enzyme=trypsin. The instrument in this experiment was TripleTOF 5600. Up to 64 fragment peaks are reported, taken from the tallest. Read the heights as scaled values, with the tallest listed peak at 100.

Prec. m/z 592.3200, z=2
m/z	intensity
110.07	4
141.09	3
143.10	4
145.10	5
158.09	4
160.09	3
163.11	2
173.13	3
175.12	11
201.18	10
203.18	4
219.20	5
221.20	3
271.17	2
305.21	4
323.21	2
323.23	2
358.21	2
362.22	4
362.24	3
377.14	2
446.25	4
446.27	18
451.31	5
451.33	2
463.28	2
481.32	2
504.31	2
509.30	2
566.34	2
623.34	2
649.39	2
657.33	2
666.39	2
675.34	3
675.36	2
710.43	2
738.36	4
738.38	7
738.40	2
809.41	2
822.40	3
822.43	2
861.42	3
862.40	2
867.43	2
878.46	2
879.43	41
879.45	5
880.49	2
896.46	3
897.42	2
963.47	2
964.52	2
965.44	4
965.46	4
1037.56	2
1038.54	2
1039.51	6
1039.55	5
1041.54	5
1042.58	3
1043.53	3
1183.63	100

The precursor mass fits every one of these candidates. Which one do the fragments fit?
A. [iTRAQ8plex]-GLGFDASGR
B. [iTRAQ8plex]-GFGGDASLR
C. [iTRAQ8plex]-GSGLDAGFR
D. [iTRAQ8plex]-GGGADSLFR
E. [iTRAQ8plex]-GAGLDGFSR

Select B ([iTRAQ8plex]-GFGGDASLR). Count the b and y ions that match: 3 for A, 9 for B, 3 for C, 3 for D and 3 for E.

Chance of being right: 99%
Fragment ions:
y1-NH3+ 158.09
y1+ 175.12
y2-NH3+ 271.17
whole tag 305.21
y3-NH3+ 358.21
b1+ 362.24
y4+ 446.27
b2+ 509.30
b4+ 623.34
y7-H2O+ 657.33
y7+ 675.34
b5+ 738.38
b6+ 809.41
y8+ 822.40
precursor+ 1183.63